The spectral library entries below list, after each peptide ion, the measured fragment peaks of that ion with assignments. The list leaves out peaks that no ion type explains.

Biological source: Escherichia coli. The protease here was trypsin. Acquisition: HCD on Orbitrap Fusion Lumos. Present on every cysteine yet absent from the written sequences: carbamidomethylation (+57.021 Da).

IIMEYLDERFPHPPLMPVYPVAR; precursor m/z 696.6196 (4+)
• 169.134 (0.051) "int PV-28"
• 175.120 (0.027) "y1"
• 197.129 (0.039) "int PV"
• 199.181 (0.483) "a2"
• 221.643 (0.179) "y4(2+)"
• 227.176 (0.251) "b2"
• 261.091 (0.025) "int ME"
• 303.175 (0.148) "y5(2+)"
• 308.198 (0.025) "int PPL"
• 345.226 (0.037) "y3"
• 360.194 (0.022) "int PVY"
• 401.237 (0.276) "y7(2+)"
• 439.239 (0.061) "int PPLM"
• 442.279 (0.572) "y4"
• 605.343 (0.323) "y5"
• 617.990 (0.022) "b15(3+)"
• 620.352 (0.380) "y11(2+)"
• 636.013 (0.058) "y16(3+)"
• 661.670 (0.048) "b16(3+)"
• 694.022 (0.046) "b17(3+)"
• 694.356 (0.075) "b17(3+) isotope"
• 704.412 (0.073) "y6"
• 727.045 (0.029) "b18(3+)"
• 727.379 (0.045) "b18(3+) isotope"
• 766.405 (0.042) "y19(3+)"
• 766.740 (0.073) "y19(3+) isotope"
• 772.886 (0.034) "b12(2+)"
• 781.399 (0.031) "b19(3+)"
• 781.733 (0.064) "b19(3+) isotope"
• 801.465 (0.323) "y7"
• 809.419 (0.099) "y20(3+)"
• 853.100 (1.000) "y21(3+)"
• 890.794 (0.174) "y22(3+)"
• 926.481 (0.198) "b15(2+)"
• 932.506 (0.037) "y8"
• 953.515 (0.021) "y16(2+)"
• 992.001 (0.637) "b16(2+)"
• 1090.062 (0.449) "b18(2+)"
• 1142.643 (0.085) "y10"
• 1171.593 (0.076) "b19(2+)"
• 1172.095 (0.128) "b19(2+) isotope"
• 1239.696 (0.054) "y11"
• 1544.762 (0.062) "b12"
Match confidence: 0.99

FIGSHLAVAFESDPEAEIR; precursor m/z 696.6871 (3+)
• 175.119 (0.056) "y1"
• 191.118 (0.032) "int AF-28"
• 219.113 (0.037) "int AF"
• 227.103 (0.029) "int PE"
• 233.166 (0.127) "a2"
• 249.124 (0.027) "int FE-28"
• 261.160 (0.045) "b2"
• 277.119 (0.067) "int FE"
• 288.204 (0.073) "y2"
• 314.100 (0.021) "int ESD-18"
• 332.110 (0.022) "int ESD"
• 348.157 (0.021) "int AFE"
• 357.694 (0.531) "y6(2+)"
• 415.207 (0.025) "y7(2+)"
• 417.247 (0.036) "y3"
• 427.184 (0.021) "int PEAE"
• 448.755 (0.046) "b9(2+)"
• 479.179 (0.032) "int FESD"
• 488.285 (0.099) "y4"
• 522.289 (0.065) "b10(2+)"
• 586.811 (0.154) "b11(2+)"
• 596.780 (0.045) "y10(2+)"
• 617.328 (0.071) "y5"
• 630.327 (0.044) "b12(2+)"
• 655.359 (0.038) "b6"
• 678.835 (0.061) "b13-18(2+)"
• 679.339 (0.068) "b13-18(2+) isotope"
• 687.841 (0.199) "b13(2+)"
• 690.684 (0.071) "precursor-18(3+)"
• 691.019 (0.166) "precursor-17(3+)"
• 714.381 (1.000) "y6"
• 726.396 (0.089) "b7"
• 825.465 (0.213) "b8"
• 829.408 (0.177) "y7"
• 896.502 (0.379) "b9"
• 914.450 (0.040) "y17(2+)"
• 914.952 (0.058) "y17(2+) isotope"
• 916.440 (0.403) "y8"
• 1027.471 (0.037) "y9-18"
• 1043.570 (0.173) "b10"
• 1045.483 (0.128) "y9"
• 1172.614 (0.078) "b11"
• 1192.551 (0.049) "y10"
• 1374.673 (0.151) "b13"
Match confidence: 0.99

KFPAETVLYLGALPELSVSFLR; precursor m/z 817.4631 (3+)
• 515.295 (0.172) "y9-18(2+)"
• 522.306 (0.041) "y4"
• 524.297 (0.271) "y9(2+)"
• 610.342 (0.118) "b11(2+)"
• 621.375 (0.045) "y5"
• 636.856 (0.056) "b12-18(2+)"
• 645.861 (0.179) "b12(2+)"
• 702.403 (0.121) "b13(2+)"
• 708.406 (0.083) "y6"
• 821.490 (0.051) "y7"
• 886.506 (0.060) "b8"
• 950.534 (0.045) "y8"
• 1047.587 (1.000) "y9"
• 1049.573 (0.089) "b9"
• 1160.671 (0.049) "y10"
• 1288.732 (0.062) "y12"
• 1290.713 (0.219) "b12"
• 1403.799 (0.144) "b13"
Match confidence: 0.99